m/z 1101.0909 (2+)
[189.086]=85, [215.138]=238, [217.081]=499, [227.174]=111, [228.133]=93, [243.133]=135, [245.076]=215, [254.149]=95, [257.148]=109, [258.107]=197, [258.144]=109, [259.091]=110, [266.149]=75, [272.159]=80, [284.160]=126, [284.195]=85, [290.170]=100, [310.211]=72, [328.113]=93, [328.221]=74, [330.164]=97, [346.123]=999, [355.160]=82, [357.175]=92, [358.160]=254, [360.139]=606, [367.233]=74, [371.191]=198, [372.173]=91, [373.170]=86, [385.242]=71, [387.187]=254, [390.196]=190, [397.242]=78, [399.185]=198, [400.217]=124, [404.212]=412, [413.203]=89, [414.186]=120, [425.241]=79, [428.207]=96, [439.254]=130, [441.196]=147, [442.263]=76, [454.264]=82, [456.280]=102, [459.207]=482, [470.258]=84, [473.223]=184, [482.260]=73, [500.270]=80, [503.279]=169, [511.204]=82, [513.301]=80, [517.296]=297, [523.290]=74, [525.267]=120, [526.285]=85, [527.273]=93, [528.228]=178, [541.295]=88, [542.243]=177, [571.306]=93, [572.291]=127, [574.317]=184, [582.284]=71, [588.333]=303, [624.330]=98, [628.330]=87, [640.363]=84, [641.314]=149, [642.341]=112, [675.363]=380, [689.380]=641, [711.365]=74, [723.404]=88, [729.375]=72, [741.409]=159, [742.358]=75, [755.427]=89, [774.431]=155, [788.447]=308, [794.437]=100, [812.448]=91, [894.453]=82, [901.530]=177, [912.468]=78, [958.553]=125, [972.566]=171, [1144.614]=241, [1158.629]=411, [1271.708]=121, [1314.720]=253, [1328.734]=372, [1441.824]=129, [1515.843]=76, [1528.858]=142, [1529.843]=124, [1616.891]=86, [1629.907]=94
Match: TDELLTSLGIGEALVTALNE(me)K
ID confidence: 90%
Runners-up: none found
Modifications: methylation on E20; Error: -7.5 ppm; Share of listed intensity explained: 55%; Bonds covered: 17 of 20; Organism: Flavobacterium johnsoniae; Measured neutral mass: 2200.167 Da
Identified fragments:
| m/z | ion |
|---|---|
| 189.086 | a2+ |
| 215.138 | int. LT |
| 217.081 | b2+ |
| 227.174 | int. LL |
| 228.133 | int. LN |
| 243.133 | int. EL |
| 245.076 | int. DE |
| 258.107 | int. NE(me) |
| 258.144 | int. SLG |
| 272.159 | y2-H2O+ |
| 284.195 | int. LGI |
| 290.170 | y2+ |
| 310.211 | int. LLT-H2O |
| 328.113 | b3-H2O+ |
| 328.221 | int. LLT |
| 346.123 | b3+ |
| 357.175 | int. GIGE |
| 358.160 | int. DEL |
| 371.191 | int. LNE(me) |
| 385.242 | int. ALVT |
| 387.187 | y3-NH3+ |
| 400.217 | int. TALN |
| 404.212 | y3+ |
| 441.196 | b4-H2O+ |
| 459.207 | b4+ |
| 500.270 | y4-NH3+ |
| 517.296 | y4+ |
| 571.306 | y5-NH3+ |
| 572.291 | b5+ |
| 588.333 | y5+ |
| 689.380 | y6+ |
| 742.358 | b7-H2O+ |
| 788.447 | y7+ |
| 901.530 | y8+ |
| 912.468 | b9-H2O+ |
| 972.566 | y9+ |
| 1158.629 | y11+ |
| 1271.708 | y12+ |
| 1328.734 | y13+ |
| 1441.824 | y14+ |
| 1528.858 | y15+ |
| 1629.907 | y16+ |

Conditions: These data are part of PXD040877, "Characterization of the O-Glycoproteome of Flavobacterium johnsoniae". Material from Flavobacterium johnsoniae UW101 was analysed. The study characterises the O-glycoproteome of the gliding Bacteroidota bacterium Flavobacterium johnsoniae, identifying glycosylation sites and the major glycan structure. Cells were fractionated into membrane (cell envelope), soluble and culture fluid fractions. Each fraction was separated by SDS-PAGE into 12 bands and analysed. Proteins were proteolysed with trypsin. Instrument of acquisition: Orbitrap Fusion Lumos.